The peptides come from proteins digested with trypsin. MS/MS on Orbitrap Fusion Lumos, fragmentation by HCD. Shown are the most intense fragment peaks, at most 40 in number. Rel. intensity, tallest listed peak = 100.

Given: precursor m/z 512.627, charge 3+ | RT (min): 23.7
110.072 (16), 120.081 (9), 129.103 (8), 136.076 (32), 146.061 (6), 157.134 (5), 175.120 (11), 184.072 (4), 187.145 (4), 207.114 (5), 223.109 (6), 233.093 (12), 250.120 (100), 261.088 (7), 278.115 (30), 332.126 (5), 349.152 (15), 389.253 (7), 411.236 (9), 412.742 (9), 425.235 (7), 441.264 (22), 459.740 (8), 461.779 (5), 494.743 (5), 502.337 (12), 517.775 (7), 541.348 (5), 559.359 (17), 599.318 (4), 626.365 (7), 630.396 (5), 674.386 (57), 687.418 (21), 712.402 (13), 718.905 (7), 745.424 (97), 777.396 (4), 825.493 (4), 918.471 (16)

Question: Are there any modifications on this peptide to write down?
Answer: No, there is none to report.

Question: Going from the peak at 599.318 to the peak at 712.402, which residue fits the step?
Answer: The step is 113.084; leucine or isoleucine (L/I) has residue mass 113.084 and matches it.

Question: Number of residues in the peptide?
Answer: Its length is 13 residues.

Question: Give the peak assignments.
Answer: y1 +R (175.120) | y3 +IT (389.253) | y4 +I (502.337) | y5 +Q (630.396) | y6 +G (687.418) | y7++ +H (412.742) | y11+++ (441.264) | y12++ +D (718.905) | b5 (599.318) | b6 +I (712.402) | b7++ +H (425.235) | b9++ +GQ (517.775) | immonium H (110.072)

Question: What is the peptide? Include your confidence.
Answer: VDDRIIHGQIITR [0.99]